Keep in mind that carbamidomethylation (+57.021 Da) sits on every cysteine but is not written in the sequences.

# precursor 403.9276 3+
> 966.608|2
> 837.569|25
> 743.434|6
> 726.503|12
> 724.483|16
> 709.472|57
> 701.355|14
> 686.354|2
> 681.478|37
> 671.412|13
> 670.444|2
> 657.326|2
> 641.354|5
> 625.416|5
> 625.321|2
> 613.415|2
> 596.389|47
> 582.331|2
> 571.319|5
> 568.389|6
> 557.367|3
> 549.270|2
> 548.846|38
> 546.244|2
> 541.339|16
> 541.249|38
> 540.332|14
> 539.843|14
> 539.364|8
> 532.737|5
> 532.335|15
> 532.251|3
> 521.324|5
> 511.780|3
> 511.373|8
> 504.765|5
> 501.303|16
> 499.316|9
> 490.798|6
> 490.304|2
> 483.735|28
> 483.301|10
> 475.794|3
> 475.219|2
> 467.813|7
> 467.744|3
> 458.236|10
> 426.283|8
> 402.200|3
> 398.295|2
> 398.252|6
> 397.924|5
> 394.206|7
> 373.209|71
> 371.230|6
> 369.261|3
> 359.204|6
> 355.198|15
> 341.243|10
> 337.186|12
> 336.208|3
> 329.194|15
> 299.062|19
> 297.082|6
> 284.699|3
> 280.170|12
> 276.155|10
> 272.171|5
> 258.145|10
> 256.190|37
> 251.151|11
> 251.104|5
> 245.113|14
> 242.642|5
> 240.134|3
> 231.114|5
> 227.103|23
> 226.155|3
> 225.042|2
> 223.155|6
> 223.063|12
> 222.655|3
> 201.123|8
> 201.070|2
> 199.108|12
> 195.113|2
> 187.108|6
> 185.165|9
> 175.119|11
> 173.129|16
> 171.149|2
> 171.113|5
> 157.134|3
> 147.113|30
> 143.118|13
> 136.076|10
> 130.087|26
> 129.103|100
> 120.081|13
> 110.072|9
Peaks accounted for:
m/z 147.113: y1
m/z 276.155: y2
m/z 373.209: y3
m/z 187.108: y3 2+
m/z 501.303: y4
m/z 671.412: y6
m/z 336.208: y6 2+
m/z 499.316: y9 2+
m/z 548.846: y10 2+
m/z 369.261: b3
m/z 426.283: b4
m/z 539.364: b5
m/z 596.389: b6
m/z 709.472: b7
m/z 837.569: b8
m/z 467.813: b9 2+
m/z 532.335: b10 2+
m/z 129.103: y1-H2O
m/z 130.087: y1-NH3
m/z 258.145: y2-H2O
m/z 355.198: y3-H2O
m/z 242.642: y4-NH3 2+
m/z 490.304: y9-H2O 2+
m/z 490.798: y9-NH3 2+
m/z 539.843: y10-H2O 2+
m/z 540.332: y10-NH3 2+
m/z 185.165: a2
m/z 511.373: a5
m/z 568.389: a6
m/z 681.478: a7
m/z 397.924: p-H2O 3+
m/z 398.252: p-NH3 3+
m/z 143.118: internal GL-CO
m/z 171.113: internal GL
m/z 199.108: internal PE-CO
m/z 226.155: internal KP
m/z 227.103: internal PE
Top candidate: LVRGLGLKPEK
Chance of being right: 99%
PTMs: none | Molecular formula: C55H100N16O14 | Precursor error: +0.4 ppm | Matched intensity: 58% | Cleavages seen: 10 of 10 | From protein: Lysophosphatidylcholine acyltransferase 1 (LPCAT1, Q8NF37) | Precursor neutral mass: 1208.761 Da | Residues whose order the peaks leave open: none

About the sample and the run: The sample was obtained from Homo sapiens. The proteins had been digested by trypsin. Fragmentation type: HCD.